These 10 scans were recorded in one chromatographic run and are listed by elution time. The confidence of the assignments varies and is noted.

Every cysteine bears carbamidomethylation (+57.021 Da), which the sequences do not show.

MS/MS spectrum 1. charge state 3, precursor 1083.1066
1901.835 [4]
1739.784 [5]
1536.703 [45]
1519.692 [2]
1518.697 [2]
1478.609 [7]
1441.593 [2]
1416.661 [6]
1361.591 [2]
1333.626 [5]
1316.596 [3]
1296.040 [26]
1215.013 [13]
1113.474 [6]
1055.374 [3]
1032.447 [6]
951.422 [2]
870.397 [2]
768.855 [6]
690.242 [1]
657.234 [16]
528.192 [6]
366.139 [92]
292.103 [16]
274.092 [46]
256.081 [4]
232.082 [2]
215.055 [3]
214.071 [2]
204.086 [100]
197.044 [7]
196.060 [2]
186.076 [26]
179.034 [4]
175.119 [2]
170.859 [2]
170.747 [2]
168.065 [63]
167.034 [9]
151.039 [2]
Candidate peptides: no confident match

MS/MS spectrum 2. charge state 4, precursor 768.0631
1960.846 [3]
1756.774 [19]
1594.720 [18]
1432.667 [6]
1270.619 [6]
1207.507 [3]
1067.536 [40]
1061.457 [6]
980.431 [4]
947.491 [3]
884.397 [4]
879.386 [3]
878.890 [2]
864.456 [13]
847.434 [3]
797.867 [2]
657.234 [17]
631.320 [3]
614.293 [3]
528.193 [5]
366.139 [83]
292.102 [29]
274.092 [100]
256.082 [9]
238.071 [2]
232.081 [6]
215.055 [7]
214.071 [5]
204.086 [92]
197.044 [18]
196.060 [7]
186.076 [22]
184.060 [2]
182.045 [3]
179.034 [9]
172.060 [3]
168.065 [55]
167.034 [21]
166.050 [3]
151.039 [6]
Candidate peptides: none found

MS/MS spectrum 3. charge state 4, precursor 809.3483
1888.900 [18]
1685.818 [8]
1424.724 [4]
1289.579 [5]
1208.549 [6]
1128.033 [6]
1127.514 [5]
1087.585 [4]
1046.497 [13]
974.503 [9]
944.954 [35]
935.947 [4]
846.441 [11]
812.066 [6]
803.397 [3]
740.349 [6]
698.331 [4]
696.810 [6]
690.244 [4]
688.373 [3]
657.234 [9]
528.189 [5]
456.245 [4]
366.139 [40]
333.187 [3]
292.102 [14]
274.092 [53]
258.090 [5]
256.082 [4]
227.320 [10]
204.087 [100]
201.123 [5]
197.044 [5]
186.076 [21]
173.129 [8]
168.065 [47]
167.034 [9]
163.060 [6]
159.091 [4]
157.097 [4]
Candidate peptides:
1) FN(HexNAc3Hex4NeuAc1)SSYLQGTNQITGR: 90%
Monoisotopic mass: 3233.3617 Da
Bonds covered: 6 of 14
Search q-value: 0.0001
Order taken from the database: F1-N2, S3-Y5, G8-T9, N10-I12, T13-R15
Interpreted peaks: 168.065 -> ox HexNAc-2H2O; 186.076 -> ox HexNAc-H2O; 204.087 -> ox HexNAc; 274.092 -> ox NeuAc-H2O; 292.102 -> ox NeuAc; 333.187 -> y3; 366.139 -> ox HexHexNAc; 528.189 -> ox Hex2HexNAc; 657.234 -> ox HexHexNAcNeuAc; 688.373 -> y6; 846.441 -> y8; 944.954 -> Y1 2+; 974.503 -> y9; 1046.497 -> Y2 2+; 1087.585 -> y10; 1127.514 -> Y3 2+; 1208.549 -> Y4 2+; 1289.579 -> Y5 2+; 1424.724 -> y13; 1685.818 -> Y0; 1888.900 -> Y1

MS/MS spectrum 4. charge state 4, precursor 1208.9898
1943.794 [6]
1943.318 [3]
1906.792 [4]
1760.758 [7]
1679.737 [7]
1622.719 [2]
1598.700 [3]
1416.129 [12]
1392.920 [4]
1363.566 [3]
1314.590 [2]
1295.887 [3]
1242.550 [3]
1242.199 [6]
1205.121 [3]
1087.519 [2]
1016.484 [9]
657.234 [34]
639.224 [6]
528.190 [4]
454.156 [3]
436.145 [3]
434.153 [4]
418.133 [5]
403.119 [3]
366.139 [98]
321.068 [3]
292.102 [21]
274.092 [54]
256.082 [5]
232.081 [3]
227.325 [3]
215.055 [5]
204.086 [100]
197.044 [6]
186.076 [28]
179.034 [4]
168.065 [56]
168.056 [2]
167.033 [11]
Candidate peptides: no confident match

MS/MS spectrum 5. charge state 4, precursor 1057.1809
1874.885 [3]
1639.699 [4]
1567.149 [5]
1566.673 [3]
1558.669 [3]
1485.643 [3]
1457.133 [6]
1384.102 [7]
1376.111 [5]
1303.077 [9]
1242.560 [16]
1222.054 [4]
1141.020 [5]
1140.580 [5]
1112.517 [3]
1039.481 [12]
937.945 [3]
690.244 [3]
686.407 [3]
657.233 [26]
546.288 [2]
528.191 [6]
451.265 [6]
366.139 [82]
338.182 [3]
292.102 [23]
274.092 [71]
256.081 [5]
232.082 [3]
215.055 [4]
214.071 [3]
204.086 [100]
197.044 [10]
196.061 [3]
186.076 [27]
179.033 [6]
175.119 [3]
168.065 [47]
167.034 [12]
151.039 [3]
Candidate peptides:
1) YNSQN(HexNAc4Hex5Fuc1NeuAc2)QSNNQFVLYR: 90%
Monoisotopic mass: 4224.7011 Da
Bonds covered: 4 of 14
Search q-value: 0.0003
Order taken from the database: Y1-Q6, S7-V12
Interpreted peaks: 168.065 -> ox HexNAc-2H2O; 175.119 -> y1; 186.076 -> ox HexNAc-H2O; 204.086 -> ox HexNAc; 274.092 -> ox NeuAc-H2O; 292.102 -> ox NeuAc; 338.182 -> y2; 366.139 -> ox HexHexNAc; 451.265 -> y3; 528.191 -> ox Hex2HexNAc; 657.233 -> ox HexHexNAcNeuAc; 937.945 -> Y0 2+; 1039.481 -> Y1 2+; 1112.517 -> Y1+Fuc 2+; 1140.580 -> y9; 1141.020 -> Y2 2+; 1222.054 -> Y3 2+; 1303.077 -> Y4 2+; 1384.102 -> Y5 2+; 1874.885 -> Y0

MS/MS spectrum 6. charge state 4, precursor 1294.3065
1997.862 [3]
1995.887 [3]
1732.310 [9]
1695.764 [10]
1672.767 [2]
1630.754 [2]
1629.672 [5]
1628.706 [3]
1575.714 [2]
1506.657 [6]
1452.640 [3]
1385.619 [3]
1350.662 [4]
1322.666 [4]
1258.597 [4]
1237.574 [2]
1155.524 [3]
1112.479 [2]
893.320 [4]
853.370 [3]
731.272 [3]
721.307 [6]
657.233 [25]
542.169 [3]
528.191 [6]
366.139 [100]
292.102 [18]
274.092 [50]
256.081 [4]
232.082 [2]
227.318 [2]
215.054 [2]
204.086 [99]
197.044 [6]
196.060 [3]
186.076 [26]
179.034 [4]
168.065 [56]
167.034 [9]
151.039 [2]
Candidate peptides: no confident match

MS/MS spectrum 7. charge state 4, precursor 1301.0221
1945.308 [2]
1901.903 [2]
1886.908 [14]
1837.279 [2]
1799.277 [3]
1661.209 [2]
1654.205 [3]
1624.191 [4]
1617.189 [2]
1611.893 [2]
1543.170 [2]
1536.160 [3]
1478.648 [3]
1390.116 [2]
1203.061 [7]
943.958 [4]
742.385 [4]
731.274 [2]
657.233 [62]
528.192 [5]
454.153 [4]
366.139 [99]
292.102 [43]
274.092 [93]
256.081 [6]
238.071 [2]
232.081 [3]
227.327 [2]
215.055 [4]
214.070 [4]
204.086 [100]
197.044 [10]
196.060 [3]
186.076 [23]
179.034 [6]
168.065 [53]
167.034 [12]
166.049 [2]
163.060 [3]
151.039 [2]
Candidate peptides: no peptide assigned

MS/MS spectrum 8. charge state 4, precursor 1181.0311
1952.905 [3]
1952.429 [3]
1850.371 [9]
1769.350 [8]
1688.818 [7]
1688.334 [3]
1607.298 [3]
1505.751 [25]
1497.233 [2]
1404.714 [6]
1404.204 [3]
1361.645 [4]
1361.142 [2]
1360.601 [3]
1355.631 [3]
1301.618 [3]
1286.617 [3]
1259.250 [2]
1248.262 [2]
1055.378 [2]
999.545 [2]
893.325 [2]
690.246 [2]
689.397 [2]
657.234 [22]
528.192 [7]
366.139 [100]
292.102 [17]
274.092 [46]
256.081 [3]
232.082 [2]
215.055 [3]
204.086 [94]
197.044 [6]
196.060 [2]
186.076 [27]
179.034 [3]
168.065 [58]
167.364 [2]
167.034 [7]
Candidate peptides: not identified

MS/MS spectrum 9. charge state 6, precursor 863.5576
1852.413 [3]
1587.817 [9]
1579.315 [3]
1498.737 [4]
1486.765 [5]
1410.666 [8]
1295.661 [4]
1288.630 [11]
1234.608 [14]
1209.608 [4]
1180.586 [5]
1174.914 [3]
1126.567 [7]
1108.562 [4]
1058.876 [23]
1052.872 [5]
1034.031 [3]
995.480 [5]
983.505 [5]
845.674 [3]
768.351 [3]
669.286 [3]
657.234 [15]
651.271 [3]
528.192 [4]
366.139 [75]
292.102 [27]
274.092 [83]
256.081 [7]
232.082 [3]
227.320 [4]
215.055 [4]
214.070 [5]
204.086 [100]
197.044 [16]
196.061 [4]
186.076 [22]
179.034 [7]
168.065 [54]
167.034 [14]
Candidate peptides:
1) ESVTDHVNLITPLEKPLQN(HexNAc4Hex5NeuAc2)FTLCFR: 90%
Monoisotopic mass: 5175.2998 Da
Bonds covered: 6 of 24
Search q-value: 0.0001
Order taken from the database: E1-H6, N8-L9, P12-K15, P16-R25
Interpreted peaks: 168.065 -> ox HexNAc-2H2O; 186.076 -> ox HexNAc-H2O; 204.086 -> ox HexNAc; 274.092 -> ox NeuAc-H2O; 292.102 -> ox NeuAc; 366.139 -> ox HexHexNAc; 528.192 -> ox Hex2HexNAc; 651.271 -> b6-H2O; 657.234 -> ox HexHexNAcNeuAc; 669.286 -> b6; 768.351 -> b7; 995.480 -> b9; 1058.876 -> Y1 3+; 1108.562 -> b10; 1126.567 -> Y2 3+; 1180.586 -> y9-H2O; 1209.608 -> b11; 1234.608 -> Y4 3+; 1295.661 -> y10; 1587.817 -> Y1 2+

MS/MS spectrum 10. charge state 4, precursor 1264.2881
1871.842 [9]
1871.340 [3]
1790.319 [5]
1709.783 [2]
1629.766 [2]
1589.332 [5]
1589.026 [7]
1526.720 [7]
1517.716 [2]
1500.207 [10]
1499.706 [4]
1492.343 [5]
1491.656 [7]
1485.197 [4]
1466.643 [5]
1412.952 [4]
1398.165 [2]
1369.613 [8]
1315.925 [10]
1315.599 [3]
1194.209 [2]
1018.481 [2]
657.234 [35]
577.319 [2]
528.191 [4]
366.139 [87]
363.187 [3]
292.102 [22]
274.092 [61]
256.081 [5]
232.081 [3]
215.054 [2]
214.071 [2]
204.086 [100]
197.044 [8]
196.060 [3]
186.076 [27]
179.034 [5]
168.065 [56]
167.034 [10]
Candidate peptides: none found

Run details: Sample details: material: plasma. Digestion of the proteins employed trypsin. Acquired with HCD fragmentation.